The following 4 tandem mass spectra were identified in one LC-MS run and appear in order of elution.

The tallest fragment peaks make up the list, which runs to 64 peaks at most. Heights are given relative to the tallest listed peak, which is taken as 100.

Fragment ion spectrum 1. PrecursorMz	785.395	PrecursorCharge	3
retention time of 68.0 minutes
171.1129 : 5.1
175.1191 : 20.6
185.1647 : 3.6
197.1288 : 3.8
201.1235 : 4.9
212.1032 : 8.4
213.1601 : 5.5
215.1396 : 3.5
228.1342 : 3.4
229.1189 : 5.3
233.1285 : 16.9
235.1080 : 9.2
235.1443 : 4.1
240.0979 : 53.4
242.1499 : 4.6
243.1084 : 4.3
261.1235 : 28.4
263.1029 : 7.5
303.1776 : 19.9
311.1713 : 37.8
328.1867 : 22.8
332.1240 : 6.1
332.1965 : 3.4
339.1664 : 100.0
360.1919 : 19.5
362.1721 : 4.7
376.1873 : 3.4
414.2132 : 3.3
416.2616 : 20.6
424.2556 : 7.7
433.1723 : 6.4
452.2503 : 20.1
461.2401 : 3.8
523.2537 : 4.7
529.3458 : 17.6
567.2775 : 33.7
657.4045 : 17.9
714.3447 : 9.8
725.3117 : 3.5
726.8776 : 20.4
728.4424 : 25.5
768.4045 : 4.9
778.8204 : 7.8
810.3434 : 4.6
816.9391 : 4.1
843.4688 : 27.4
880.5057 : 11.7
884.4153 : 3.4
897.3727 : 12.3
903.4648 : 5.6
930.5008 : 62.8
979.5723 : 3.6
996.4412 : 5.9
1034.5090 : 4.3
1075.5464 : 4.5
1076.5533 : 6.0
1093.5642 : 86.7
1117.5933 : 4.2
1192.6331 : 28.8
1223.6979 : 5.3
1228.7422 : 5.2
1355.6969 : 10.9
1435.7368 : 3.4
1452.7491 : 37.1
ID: (pyro)-QQVLDFSTPYVYSDAQLIQR
Posterior probability: 99%
Marked peaks:
171.1129 : 5.1 [none]
175.1191 : 20.6 [y1]
185.1647 : 3.6 [internal-VL-CO]
197.1288 : 3.8 [none]
201.1235 : 4.9 [internal-LD-CO]
212.1032 : 8.4 [a2]
213.1601 : 5.5 [internal-VL]
215.1396 : 3.5 [none]
228.1342 : 3.4 [internal-QV]
229.1189 : 5.3 [internal-LD]
233.1285 : 16.9 [internal-PY-CO]
235.1080 : 9.2 [internal-FS]
235.1443 : 4.1 [none]
240.0979 : 53.4 [b2]
242.1499 : 4.6 [internal-QL]
243.1084 : 4.3 [none]
261.1235 : 28.4 [internal-PY]
263.1029 : 7.5 [internal-DF]
303.1776 : 19.9 [y2]
311.1713 : 37.8 [a3]
328.1867 : 22.8 [internal-VLD]
332.1240 : 6.1 [none]
332.1965 : 3.4 [none]
339.1664 : 100.0 [b3]
360.1919 : 19.5 [internal-PYV]
362.1721 : 4.7 [internal-TPY]
376.1873 : 3.4 [internal-LDF]
414.2132 : 3.3 [none]
416.2616 : 20.6 [y3]
424.2556 : 7.7 [a4]
433.1723 : 6.4 [none]
452.2503 : 20.1 [b4]
461.2401 : 3.8 [internal-TPYV]
523.2537 : 4.7 [internal-PYVY]
529.3458 : 17.6 [y4]
567.2775 : 33.7 [b5]
657.4045 : 17.9 [y5]
714.3447 : 9.8 [b6]
725.3117 : 3.5 [internal-PYVYSD]
726.8776 : 20.4 [y12 2+]
728.4424 : 25.5 [y6]
768.4045 : 4.9 [none]
778.8204 : 7.8 [none]
810.3434 : 4.6 [none]
816.9391 : 4.1 [none]
843.4688 : 27.4 [y7]
880.5057 : 11.7 [none]
884.4153 : 3.4 [b8-H2O]
897.3727 : 12.3 [none]
903.4648 : 5.6 [none]
930.5008 : 62.8 [y8]
979.5723 : 3.6 [none]
996.4412 : 5.9 [none]
1034.5090 : 4.3 [none]
1075.5464 : 4.5 [y9-H2O]
1076.5533 : 6.0 [y9-H2O iso1]
1093.5642 : 86.7 [y9]
1117.5933 : 4.2 [none]
1192.6331 : 28.8 [y10]
1223.6979 : 5.3 [none]
1228.7422 : 5.2 [none]
1355.6969 : 10.9 [y11]
1435.7368 : 3.4 [none]
1452.7491 : 37.1 [y12]

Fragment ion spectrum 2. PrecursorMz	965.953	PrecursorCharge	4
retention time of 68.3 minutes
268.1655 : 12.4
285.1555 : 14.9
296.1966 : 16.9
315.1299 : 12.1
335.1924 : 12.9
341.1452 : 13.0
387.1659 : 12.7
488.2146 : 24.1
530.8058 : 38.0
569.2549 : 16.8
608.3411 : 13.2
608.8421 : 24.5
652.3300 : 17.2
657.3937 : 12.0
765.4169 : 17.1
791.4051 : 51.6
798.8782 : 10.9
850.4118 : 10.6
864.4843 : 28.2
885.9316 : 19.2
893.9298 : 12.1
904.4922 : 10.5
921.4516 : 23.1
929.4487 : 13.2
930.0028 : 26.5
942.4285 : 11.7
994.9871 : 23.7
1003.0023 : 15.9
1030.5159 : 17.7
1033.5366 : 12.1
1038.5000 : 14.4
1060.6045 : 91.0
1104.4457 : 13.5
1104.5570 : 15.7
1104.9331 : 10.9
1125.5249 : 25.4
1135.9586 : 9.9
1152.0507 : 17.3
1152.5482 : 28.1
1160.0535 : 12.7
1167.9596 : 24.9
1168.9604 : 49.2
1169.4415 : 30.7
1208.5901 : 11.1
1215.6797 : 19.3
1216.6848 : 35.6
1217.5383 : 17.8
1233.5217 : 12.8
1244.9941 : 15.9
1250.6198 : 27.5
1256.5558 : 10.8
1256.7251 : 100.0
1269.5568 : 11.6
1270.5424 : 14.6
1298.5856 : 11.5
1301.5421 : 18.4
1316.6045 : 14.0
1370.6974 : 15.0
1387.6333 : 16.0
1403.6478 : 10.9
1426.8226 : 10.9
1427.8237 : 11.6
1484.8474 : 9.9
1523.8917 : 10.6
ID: AEWTPQDLDLM(ox)EINEAFAAQALAVHQQMGWDTSK
Posterior probability: 90%
Marked peaks:
268.1655 : 12.4 [none]
285.1555 : 14.9 [none]
296.1966 : 16.9 [none]
315.1299 : 12.1 [none]
335.1924 : 12.9 [y3]
341.1452 : 13.0 [none]
387.1659 : 12.7 [b3]
488.2146 : 24.1 [b4]
530.8058 : 38.0 [none]
569.2549 : 16.8 [none]
608.3411 : 13.2 [none]
608.8421 : 24.5 [none]
652.3300 : 17.2 [none]
657.3937 : 12.0 [none]
765.4169 : 17.1 [none]
791.4051 : 51.6 [none]
798.8782 : 10.9 [none]
850.4118 : 10.6 [y15 2+]
864.4843 : 28.2 [none]
885.9316 : 19.2 [y16 2+]
893.9298 : 12.1 [none]
904.4922 : 10.5 [none]
921.4516 : 23.1 [y17 2+]
929.4487 : 13.2 [none]
930.0028 : 26.5 [none]
942.4285 : 11.7 [none]
994.9871 : 23.7 [y18 2+]
1003.0023 : 15.9 [none]
1030.5159 : 17.7 [y19 2+]
1033.5366 : 12.1 [none]
1038.5000 : 14.4 [none]
1060.6045 : 91.0 [none]
1104.4457 : 13.5 [none]
1104.5570 : 15.7 [none]
1104.9331 : 10.9 [none]
1125.5249 : 25.4 [none]
1135.9586 : 9.9 [none]
1152.0507 : 17.3 [y21 2+]
1152.5482 : 28.1 [y21 2+ iso1]
1160.0535 : 12.7 [none]
1167.9596 : 24.9 [none]
1168.9604 : 49.2 [none]
1169.4415 : 30.7 [none]
1208.5901 : 11.1 [y22 2+]
1215.6797 : 19.3 [none]
1216.6848 : 35.6 [none]
1217.5383 : 17.8 [y10]
1233.5217 : 12.8 [none]
1244.9941 : 15.9 [none]
1250.6198 : 27.5 [none]
1256.5558 : 10.8 [none]
1256.7251 : 100.0 [none]
1269.5568 : 11.6 [none]
1270.5424 : 14.6 [none]
1298.5856 : 11.5 [b11-H2O]
1301.5421 : 18.4 [none]
1316.6045 : 14.0 [none]
1370.6974 : 15.0 [none]
1387.6333 : 16.0 [y12]
1403.6478 : 10.9 [none]
1426.8226 : 10.9 [none]
1427.8237 : 11.6 [none]
1484.8474 : 9.9 [none]
1523.8917 : 10.6 [none]

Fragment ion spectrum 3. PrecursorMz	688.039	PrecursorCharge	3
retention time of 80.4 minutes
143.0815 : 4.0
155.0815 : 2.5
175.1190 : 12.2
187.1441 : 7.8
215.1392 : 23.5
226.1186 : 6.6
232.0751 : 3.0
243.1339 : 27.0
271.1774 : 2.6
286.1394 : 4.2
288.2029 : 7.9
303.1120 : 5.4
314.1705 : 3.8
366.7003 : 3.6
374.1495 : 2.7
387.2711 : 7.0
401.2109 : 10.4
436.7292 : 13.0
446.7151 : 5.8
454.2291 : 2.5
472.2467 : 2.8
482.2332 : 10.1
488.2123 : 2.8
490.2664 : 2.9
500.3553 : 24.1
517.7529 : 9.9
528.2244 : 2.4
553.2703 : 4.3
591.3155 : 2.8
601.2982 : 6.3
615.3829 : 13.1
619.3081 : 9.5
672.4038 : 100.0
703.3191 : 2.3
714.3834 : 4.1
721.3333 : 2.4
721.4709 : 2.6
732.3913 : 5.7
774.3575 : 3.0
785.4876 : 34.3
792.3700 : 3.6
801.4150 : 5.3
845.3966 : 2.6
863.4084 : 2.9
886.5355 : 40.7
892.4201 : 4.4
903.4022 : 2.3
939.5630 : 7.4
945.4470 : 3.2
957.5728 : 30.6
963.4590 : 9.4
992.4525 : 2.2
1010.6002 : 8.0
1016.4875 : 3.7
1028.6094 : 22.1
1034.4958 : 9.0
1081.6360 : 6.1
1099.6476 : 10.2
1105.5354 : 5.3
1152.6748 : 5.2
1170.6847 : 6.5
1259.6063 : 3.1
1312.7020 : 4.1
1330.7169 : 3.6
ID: IEAGTFLC(cam)AAAATLGDLVLR
Posterior probability: 99%
Marked peaks:
143.0815 : 4.0 [internal-AA]
155.0815 : 2.5 [none]
175.1190 : 12.2 [y1]
187.1441 : 7.8 [none]
215.1392 : 23.5 [a2]
226.1186 : 6.6 [none]
232.0751 : 3.0 [internal-C(cam)A]
243.1339 : 27.0 [b2]
271.1774 : 2.6 [y2-NH3]
286.1394 : 4.2 [internal-LGD]
288.2029 : 7.9 [y2]
303.1120 : 5.4 [internal-C(cam)AA]
314.1705 : 3.8 [b3]
366.7003 : 3.6 [none]
374.1495 : 2.7 [internal-C(cam)AAA]
387.2711 : 7.0 [y3]
401.2109 : 10.4 [none]
436.7292 : 13.0 [none]
446.7151 : 5.8 [none]
454.2291 : 2.5 [b5-H2O]
472.2467 : 2.8 [none]
482.2332 : 10.1 [none]
488.2123 : 2.8 [none]
490.2664 : 2.9 [none]
500.3553 : 24.1 [y4]
517.7529 : 9.9 [none]
528.2244 : 2.4 [none]
553.2703 : 4.3 [none]
591.3155 : 2.8 [a6]
601.2982 : 6.3 [b6-H2O]
615.3829 : 13.1 [y5]
619.3081 : 9.5 [b6]
672.4038 : 100.0 [y6]
703.3191 : 2.3 [none]
714.3834 : 4.1 [b7-H2O]
721.3333 : 2.4 [none]
721.4709 : 2.6 [none]
732.3913 : 5.7 [b7]
774.3575 : 3.0 [none]
785.4876 : 34.3 [y7]
792.3700 : 3.6 [none]
801.4150 : 5.3 [none]
845.3966 : 2.6 [none]
863.4084 : 2.9 [none]
886.5355 : 40.7 [y8]
892.4201 : 4.4 [b8]
903.4022 : 2.3 [none]
939.5630 : 7.4 [y9-H2O]
945.4470 : 3.2 [b9-H2O]
957.5728 : 30.6 [y9]
963.4590 : 9.4 [b9]
992.4525 : 2.2 [none]
1010.6002 : 8.0 [y10-H2O]
1016.4875 : 3.7 [b10-H2O]
1028.6094 : 22.1 [y10]
1034.4958 : 9.0 [b10]
1081.6360 : 6.1 [y11-H2O]
1099.6476 : 10.2 [y11]
1105.5354 : 5.3 [b11]
1152.6748 : 5.2 [y12-H2O]
1170.6847 : 6.5 [y12]
1259.6063 : 3.1 [b13-H2O]
1312.7020 : 4.1 [y13-H2O]
1330.7169 : 3.6 [y13]

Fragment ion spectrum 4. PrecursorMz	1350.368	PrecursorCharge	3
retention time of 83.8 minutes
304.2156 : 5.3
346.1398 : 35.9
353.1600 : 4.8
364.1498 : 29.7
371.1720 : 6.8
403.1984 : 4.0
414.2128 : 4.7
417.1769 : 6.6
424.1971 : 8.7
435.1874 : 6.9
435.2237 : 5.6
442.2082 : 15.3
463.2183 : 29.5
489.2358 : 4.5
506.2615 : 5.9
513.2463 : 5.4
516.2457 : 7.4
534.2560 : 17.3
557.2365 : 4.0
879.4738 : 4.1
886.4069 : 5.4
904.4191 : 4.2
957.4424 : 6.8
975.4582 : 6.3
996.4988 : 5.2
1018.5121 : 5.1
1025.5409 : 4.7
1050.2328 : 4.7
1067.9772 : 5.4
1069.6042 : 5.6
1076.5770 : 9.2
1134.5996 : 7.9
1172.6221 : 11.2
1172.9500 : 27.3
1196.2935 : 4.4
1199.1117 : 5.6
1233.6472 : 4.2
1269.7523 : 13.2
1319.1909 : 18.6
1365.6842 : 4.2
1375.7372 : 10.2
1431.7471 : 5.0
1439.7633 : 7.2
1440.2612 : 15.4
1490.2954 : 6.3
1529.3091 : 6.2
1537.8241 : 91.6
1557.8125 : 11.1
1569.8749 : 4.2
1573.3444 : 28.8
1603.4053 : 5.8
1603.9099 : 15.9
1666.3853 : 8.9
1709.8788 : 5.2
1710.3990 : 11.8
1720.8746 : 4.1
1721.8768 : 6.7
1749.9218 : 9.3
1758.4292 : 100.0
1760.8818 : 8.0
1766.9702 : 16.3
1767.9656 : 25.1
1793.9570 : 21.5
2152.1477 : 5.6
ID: DTFVAPSWAPVQLGALEDAVLFSYSDRPVLSAMNLLR
Posterior probability: 90%
Marked peaks:
304.2156 : 5.3 [none]
346.1398 : 35.9 [b3-H2O]
353.1600 : 4.8 [internal-PSW-H2O]
364.1498 : 29.7 [b3]
371.1720 : 6.8 [internal-PSW]
403.1984 : 4.0 [internal-LSAM]
414.2128 : 4.7 [none]
417.1769 : 6.6 [none]
424.1971 : 8.7 [none]
435.1874 : 6.9 [none]
435.2237 : 5.6 [a4]
442.2082 : 15.3 [internal-APSW]
463.2183 : 29.5 [b4]
489.2358 : 4.5 [none]
506.2615 : 5.9 [a5]
513.2463 : 5.4 [none]
516.2457 : 7.4 [b5-H2O]
534.2560 : 17.3 [b5]
557.2365 : 4.0 [none]
879.4738 : 4.1 [none]
886.4069 : 5.4 [b8-H2O]
904.4191 : 4.2 [b8]
957.4424 : 6.8 [b9-H2O]
975.4582 : 6.3 [b9]
996.4988 : 5.2 [none]
1018.5121 : 5.1 [none]
1025.5409 : 4.7 [none]
1050.2328 : 4.7 [none]
1067.9772 : 5.4 [none]
1069.6042 : 5.6 [none]
1076.5770 : 9.2 [y19 2+]
1134.5996 : 7.9 [none]
1172.6221 : 11.2 [none]
1172.9500 : 27.3 [none]
1196.2935 : 4.4 [none]
1199.1117 : 5.6 [none]
1233.6472 : 4.2 [none]
1269.7523 : 13.2 [y11]
1319.1909 : 18.6 [y24 2+]
1365.6842 : 4.2 [none]
1375.7372 : 10.2 [y25 2+]
1431.7471 : 5.0 [none]
1439.7633 : 7.2 [y26 2+]
1440.2612 : 15.4 [y26 2+ iso1]
1490.2954 : 6.3 [none]
1529.3091 : 6.2 [y28-NH3 2+]
1537.8241 : 91.6 [y28 2+]
1557.8125 : 11.1 [none]
1569.8749 : 4.2 [none]
1573.3444 : 28.8 [y29 2+]
1603.4053 : 5.8 [none]
1603.9099 : 15.9 [none]
1666.3853 : 8.9 [y30 2+]
1709.8788 : 5.2 [y31 2+]
1710.3990 : 11.8 [none]
1720.8746 : 4.1 [none]
1721.8768 : 6.7 [y15]
1749.9218 : 9.3 [y32-NH3 2+]
1758.4292 : 100.0 [y32 2+]
1760.8818 : 8.0 [none]
1766.9702 : 16.3 [none]
1767.9656 : 25.1 [none]
1793.9570 : 21.5 [y33 2+]
2152.1477 : 5.6 [y19]

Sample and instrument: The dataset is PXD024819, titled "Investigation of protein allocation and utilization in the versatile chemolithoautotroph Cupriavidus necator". Biological source: Cupriavidus necator H16. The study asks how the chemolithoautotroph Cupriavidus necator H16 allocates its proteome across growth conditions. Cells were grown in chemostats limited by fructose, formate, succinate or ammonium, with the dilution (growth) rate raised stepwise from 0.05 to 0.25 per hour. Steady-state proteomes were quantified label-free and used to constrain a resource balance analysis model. Proteins were cut into peptides with trypsin. Precursors were fragmented using HCD; instrument: Q Exactive HF.